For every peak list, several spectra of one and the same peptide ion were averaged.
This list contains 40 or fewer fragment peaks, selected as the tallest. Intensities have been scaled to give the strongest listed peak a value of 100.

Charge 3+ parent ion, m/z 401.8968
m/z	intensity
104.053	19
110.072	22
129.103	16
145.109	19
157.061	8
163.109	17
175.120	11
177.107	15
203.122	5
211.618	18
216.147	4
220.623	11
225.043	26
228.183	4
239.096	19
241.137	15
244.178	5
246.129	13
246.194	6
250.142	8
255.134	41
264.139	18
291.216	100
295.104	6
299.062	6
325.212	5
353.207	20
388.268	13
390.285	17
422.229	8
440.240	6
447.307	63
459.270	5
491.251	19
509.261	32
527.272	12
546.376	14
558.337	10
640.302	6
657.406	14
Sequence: (+144.10)-AHSSMVGVK(+144.10)
ID confidence: confident, 99%
PTMs: an iTRAQ 4-plex tag on the N-terminus and an iTRAQ 4-plex tag on K9
Molecular formula: C46[13C]6H90N14[15N]2O14S
Theoretical neutral mass: 1202.6685 Da
From protein: Phosphoglycerate kinase (PGK, P27362)
Protein positions: 171-179
Species: Plasmodium falciparum
Explained peaks:
104.053	19	imm(M)
110.072	22	imm(H)
129.103	16	?
145.109	19	tag ion
157.061	8	?
163.109	17	?
175.120	11	?
177.107	15	b2^2+
203.122	5	?
211.618	18	b3-18^2+
216.147	4	b1
220.623	11	b3^2+
225.043	26	?
228.183	4	?
239.096	19	?
241.137	15	?
244.178	5	?
246.129	13	?
246.194	6	?
250.142	8	?
255.134	41	b4-18^2+
264.139	18	b4^2+
291.216	100	y1
295.104	6	?
299.062	6	?
325.212	5	a2
353.207	20	b2
388.268	13	?
390.285	17	y2
422.229	8	b3-18
440.240	6	b3
447.307	63	y3
459.270	5	?
491.251	19	?
509.261	32	b4-18
527.272	12	b4
546.376	14	y4
558.337	10	?
640.302	6	b5-18
657.406	14	?

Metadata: Derived from Plasmodium falciparum. Fragmented by HCD.